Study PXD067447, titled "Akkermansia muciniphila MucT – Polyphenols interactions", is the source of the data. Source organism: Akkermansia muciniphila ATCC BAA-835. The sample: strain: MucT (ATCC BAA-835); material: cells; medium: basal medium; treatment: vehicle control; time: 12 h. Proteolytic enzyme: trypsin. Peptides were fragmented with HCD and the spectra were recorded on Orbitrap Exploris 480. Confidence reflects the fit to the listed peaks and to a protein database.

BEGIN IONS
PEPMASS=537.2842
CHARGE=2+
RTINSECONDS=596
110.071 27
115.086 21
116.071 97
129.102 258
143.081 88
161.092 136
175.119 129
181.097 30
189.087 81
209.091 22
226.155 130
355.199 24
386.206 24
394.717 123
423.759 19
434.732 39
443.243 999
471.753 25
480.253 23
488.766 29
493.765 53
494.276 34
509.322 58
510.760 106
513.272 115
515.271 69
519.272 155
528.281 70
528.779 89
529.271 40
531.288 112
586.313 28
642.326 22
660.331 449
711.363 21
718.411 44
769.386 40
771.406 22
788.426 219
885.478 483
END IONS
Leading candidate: STPKENIER (very high, 99%)
Modifications: none
Elemental formula: C44H76N14O17
Monoisotopic mass: 1072.5513 Da
Mass error: +2.4 ppm
Explained intensity: 71%
Bond coverage: 6 of 8
Source protein: Probable transcriptional regulatory protein Amuc_0709 (Amuc_0709, B2UQ11)
Residues: 60-68
Cleavage: one end was not made by the enzyme
Explained peaks: a2 at 161.092, y1 at 175.119, b2 at 189.087, internal-PK at 226.155, internal-PKE at 355.199, y6-NH3++ at 386.206, y6++ at 394.717, y7-NH3++ at 434.732, y7++ at 443.243, y8++ at 493.765, p-H2O++ at 528.281, p-H2O++ isotope at 528.779, y4 at 531.288, y5-H2O at 642.326, y5 at 660.331, internal-PKENIE at 711.363, y6-NH3 at 771.406, y6 at 788.426, y7 at 885.478